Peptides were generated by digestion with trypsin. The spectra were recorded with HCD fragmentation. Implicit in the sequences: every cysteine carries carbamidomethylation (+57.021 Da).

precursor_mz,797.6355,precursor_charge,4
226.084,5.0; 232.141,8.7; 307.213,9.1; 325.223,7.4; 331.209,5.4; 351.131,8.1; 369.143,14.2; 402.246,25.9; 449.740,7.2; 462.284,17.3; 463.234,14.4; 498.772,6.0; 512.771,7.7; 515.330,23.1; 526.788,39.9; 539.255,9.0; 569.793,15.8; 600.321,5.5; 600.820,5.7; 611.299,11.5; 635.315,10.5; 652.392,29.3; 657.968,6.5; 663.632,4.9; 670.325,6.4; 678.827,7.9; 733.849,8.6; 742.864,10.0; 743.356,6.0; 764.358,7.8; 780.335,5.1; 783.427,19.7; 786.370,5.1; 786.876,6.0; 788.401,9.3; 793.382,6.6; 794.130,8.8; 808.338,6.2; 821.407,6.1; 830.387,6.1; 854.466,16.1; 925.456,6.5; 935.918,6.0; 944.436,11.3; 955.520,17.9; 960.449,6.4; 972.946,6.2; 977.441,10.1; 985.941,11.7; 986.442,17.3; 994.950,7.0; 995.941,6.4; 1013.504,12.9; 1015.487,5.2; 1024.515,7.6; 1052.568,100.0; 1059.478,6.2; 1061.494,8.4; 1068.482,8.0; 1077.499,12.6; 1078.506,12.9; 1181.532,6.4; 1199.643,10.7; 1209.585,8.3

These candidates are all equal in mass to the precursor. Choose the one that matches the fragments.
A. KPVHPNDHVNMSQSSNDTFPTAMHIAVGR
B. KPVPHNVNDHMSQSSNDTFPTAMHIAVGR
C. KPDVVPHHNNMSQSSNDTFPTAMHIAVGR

A, peptide KPVHPNDHVNMSQSSNDTFPTAMHIAVGR. How many b and y ions match? 28 for A, 23 for B and 24 for C.

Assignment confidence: very high, 99%
Fragment matches: [(232.141, "y2"), (331.209, "y3"), (402.246, "y4"), (515.330, "y5"), (652.392, "y6"), (783.427, "y7"), (854.466, "y8"), (955.520, "y9"), (1052.568, "y10"), (526.788, "y10++"), (1199.643, "y11"), (600.321, "y11++"), (611.299, "y17+++"), (325.223, "b3"), (462.284, "b4"), (788.401, "b7"), (925.456, "b8"), (463.234, "b8++"), (512.771, "b9++"), (569.793, "b10++"), (635.315, "b11++"), (678.827, "b12++"), (742.864, "b13++"), (786.370, "b14++"), (944.436, "b17++"), (994.950, "b18++"), (663.632, "b18+++"), (1068.482, "b19++"), (307.213, "b3-H2O"), (670.325, "b12-NH3++"), (733.849, "b13-H2O++"), (935.918, "b17-NH3++"), (985.941, "b18-H2O++"), (986.442, "b18-NH3++"), (1059.478, "b19-H2O++"), (793.382, "p-NH3++++"), (600.820, "y11++ M+1"), (786.876, "b14++ M+1")]